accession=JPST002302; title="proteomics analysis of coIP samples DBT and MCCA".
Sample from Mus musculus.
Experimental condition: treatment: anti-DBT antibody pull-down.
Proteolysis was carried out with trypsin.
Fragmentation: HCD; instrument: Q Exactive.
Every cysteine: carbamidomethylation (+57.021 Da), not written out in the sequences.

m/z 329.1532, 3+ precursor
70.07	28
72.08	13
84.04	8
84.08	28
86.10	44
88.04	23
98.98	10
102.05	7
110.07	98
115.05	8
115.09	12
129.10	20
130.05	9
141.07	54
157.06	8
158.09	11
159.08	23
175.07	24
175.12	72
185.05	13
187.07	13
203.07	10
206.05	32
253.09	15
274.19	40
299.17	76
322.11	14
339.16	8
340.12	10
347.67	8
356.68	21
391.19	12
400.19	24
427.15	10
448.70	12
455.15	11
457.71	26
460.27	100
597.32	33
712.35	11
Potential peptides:
1) ADSDHWVR (99%)
Theoretical neutral mass: 984.4413 Da | Bond coverage: 7 of 7 | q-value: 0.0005 | Measured neutral mass: 984.438 Da
Ion assignments:
| m/z | ion |
|---|---|
| 460.27 | y3 |
| 110.07 | imm H |
| 299.17 | y4(2+) |
| 175.12 | y1 |
| 274.19 | y2 |
| 597.32 | y4 |
| 457.71 | y7(2+) |
| 175.07 | DS-28 internal |
| 400.19 | y6(2+) |
| 159.08 | a2 |
| 88.04 | imm D |
| 356.68 | y5(2+) |
| 253.09 | DH internal |
| 322.11 | SDH-18 internal |
| 72.08 | imm V |
| 187.07 | b2 |
| 185.05 | DS-18 internal |
| 391.19 | y6-18(2+) |
| 448.70 | y7-18(2+) |
| 712.35 | y5 |
| 455.15 | DSDH internal |
| 158.09 | y1-17 |
| 203.07 | DS internal |
| 340.12 | SDH internal |
| 347.67 | y5-18(2+) |